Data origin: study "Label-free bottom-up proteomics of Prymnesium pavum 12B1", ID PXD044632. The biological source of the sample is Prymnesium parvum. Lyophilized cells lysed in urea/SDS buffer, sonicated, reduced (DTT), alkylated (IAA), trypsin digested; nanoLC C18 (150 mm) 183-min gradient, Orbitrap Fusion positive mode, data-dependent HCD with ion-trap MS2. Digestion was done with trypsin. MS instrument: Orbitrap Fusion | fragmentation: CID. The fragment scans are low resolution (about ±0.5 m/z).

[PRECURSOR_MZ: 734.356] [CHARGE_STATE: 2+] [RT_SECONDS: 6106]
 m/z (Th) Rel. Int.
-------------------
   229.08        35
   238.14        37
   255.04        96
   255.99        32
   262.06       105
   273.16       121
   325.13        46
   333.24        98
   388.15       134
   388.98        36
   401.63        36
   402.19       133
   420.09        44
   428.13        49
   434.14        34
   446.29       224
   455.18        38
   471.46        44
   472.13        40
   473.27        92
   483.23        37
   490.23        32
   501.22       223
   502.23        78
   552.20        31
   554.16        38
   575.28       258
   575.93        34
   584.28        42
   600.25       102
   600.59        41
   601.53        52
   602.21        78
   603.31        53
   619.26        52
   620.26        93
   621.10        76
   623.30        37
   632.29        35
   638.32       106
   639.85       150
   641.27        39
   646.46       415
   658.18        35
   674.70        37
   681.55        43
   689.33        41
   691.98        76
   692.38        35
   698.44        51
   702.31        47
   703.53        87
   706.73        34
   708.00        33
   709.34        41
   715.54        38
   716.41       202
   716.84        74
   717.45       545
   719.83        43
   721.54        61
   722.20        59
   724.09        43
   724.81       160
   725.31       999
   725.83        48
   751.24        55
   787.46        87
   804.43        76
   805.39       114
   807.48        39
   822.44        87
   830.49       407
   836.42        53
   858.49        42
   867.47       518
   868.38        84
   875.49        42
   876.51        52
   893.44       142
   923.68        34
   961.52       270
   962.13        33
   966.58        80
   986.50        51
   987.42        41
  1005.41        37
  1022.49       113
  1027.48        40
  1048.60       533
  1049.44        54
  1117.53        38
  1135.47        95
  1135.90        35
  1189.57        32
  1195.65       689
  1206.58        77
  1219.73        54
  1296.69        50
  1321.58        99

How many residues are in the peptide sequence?
14 residues long.

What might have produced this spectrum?
NGTFSMLAAELADK
Estimated confidence: 99%
Competing matches: none

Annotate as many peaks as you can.
  262.06 y2
  333.24 y3
  446.29 y4
  575.28 y5
  646.46 y6
  717.45 y7
  830.49 y8
  961.52 y9
  1048.60 y10
  1195.65 y11
  1296.69 y12
  273.16 b3
  638.32 b6
  822.44 b8
  893.44 b9
  1022.49 b10
  1135.47 b11
  1206.58 b12
  1321.58 b13
  639.85 y12-H2O 2+
  255.04 b3-H2O
  402.19 b4-H2O
  490.23 b5-NH3
  620.26 b6-H2O
  804.43 b8-H2O
  805.39 b8-NH3
  875.49 b9-H2O
  876.51 b9-NH3
  1005.41 b10-NH3
  1117.53 b11-H2O
  1189.57 b12-NH3
  725.31 prec-H2O 2+
  1049.44 y10 iso1